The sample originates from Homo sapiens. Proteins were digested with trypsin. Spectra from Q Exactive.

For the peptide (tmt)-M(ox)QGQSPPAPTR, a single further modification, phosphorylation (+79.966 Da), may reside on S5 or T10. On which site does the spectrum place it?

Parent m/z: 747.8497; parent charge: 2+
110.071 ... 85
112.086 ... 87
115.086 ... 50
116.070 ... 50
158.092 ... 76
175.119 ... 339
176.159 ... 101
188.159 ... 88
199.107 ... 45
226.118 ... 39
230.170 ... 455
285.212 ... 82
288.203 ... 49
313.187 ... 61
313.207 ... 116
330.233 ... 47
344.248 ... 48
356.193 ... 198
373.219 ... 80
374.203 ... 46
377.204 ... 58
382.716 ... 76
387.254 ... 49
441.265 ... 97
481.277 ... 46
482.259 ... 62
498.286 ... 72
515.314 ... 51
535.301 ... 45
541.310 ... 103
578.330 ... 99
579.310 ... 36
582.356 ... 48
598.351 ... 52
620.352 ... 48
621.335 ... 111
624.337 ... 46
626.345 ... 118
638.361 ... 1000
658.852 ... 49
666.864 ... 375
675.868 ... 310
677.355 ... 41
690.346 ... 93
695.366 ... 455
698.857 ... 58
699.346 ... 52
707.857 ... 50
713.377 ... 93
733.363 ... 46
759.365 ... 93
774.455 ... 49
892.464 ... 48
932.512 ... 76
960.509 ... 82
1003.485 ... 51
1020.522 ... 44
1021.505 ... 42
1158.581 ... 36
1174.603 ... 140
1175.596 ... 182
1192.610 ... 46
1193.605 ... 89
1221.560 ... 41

There is a fit between y(3) at 373.219, y(5) at 541.310 and y(6) at 638.361 and S5, and none between y(3) at 373.219, y(5) at 541.310 and y(6) at 638.361 and T10. The site turns out to be S5: (tmt)-M(ox)QGQS(ph)PPAPTR.

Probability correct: 99%
Fragment assignments:
m/z 638.361: y(6)
m/z 230.170: whole tag
m/z 175.119: y(1)
m/z 356.193: y(3)-17
m/z 626.345: b(4)-64
m/z 621.335: y(6)-17
m/z 541.310: y(5)
m/z 441.265: b(2)-64
m/z 759.365: b(5)-98
m/z 690.346: b(4)
m/z 112.086: R-17 immonium
m/z 373.219: y(3)
m/z 158.092: y(1)-17
m/z 498.286: b(3)-64
m/z 377.204: b(1)
m/z 698.857: precursor-98^2
m/z 620.352: y(6)-18
m/z 892.464: y(9)-98
m/z 1020.522: y(10)-98